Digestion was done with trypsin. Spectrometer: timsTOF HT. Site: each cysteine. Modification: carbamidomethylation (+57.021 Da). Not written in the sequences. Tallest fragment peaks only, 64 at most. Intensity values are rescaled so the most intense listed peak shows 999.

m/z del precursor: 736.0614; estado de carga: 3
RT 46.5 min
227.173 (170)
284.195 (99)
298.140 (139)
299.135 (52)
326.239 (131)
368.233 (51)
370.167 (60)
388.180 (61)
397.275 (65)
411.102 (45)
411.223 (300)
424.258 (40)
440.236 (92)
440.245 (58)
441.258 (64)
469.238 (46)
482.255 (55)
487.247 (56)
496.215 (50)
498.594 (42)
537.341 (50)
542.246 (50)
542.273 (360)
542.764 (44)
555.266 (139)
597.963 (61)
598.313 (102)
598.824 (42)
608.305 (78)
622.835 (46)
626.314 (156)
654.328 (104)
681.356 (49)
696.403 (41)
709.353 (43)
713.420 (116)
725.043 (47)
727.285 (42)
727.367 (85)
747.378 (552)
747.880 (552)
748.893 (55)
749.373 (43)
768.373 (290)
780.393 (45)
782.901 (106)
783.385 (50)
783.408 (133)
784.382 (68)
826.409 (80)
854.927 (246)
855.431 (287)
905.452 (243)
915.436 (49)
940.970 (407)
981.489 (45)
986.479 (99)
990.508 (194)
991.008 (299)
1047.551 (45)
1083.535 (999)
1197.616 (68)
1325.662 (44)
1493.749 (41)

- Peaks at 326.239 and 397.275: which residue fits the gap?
  The peaks are 71.036 apart, matching alanine (A) with residue mass 71.037.

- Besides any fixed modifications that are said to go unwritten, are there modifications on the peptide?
  Modifications to report: none.

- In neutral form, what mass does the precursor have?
  Taking the proton mass 1.00728 off the m/z and then multiplying by 3 gives 2205.162 Da.

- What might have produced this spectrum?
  {"IIVATGSAPAEIPAFNVDHQR": "99%"}

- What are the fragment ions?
  y3 440.236, y4 555.266, y5 654.328, y6 768.373, y7 915.436, y8 986.479, y9 1083.535, y9^2+ 542.273, y10^2+ 598.824, y11 1325.662, y13 1493.749, y13^2+ 747.378, y14^2+ 782.901, y15^2+ 826.409, y16^2+ 854.927, y17^2+ 905.452, y18^2+ 940.970, y19^2+ 990.508, b2 227.173, b3 326.239, b4 397.275, b8 713.420, y19-18^2+ 981.489, b6-18 537.341, int(IVA) 284.195, int(PAE) 298.140, int(PAEI) 411.223, y13^2+ 13C 747.880, y14^2+ 13C 783.408, y16^2+ 13C 855.431, y19^2+ 13C 991.008

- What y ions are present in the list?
  y3, y4, y5, y6, y7, y8, y9, y10, y11, y13, y14, y15, y16, y17, y18 and y19.